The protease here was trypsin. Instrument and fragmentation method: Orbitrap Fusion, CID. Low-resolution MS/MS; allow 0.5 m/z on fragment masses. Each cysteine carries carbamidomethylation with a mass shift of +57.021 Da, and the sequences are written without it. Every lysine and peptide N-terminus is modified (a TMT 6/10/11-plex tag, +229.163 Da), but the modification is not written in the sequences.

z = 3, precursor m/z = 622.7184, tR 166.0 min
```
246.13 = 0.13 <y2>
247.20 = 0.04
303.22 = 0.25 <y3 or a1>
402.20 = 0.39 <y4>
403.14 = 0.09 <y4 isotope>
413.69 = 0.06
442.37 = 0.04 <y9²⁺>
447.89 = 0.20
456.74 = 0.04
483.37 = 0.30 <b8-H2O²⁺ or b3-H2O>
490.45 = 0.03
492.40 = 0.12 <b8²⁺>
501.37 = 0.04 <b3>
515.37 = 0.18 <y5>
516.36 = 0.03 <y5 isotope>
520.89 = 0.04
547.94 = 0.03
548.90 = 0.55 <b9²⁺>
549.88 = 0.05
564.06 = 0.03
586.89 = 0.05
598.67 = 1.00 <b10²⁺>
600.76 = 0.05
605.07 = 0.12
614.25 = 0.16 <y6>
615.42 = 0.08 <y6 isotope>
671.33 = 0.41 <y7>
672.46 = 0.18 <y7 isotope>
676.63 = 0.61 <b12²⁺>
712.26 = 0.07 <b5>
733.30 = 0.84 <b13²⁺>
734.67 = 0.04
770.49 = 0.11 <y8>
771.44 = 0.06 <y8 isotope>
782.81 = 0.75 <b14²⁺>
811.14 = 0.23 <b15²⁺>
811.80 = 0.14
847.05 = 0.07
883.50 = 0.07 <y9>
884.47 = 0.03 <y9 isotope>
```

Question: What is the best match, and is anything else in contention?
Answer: TVAPNLSALVGVLVGAR (confident)

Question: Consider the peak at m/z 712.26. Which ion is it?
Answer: m/z 712.26 is identified as b5, representing the first 5 residues (TVAPN), charge 1+.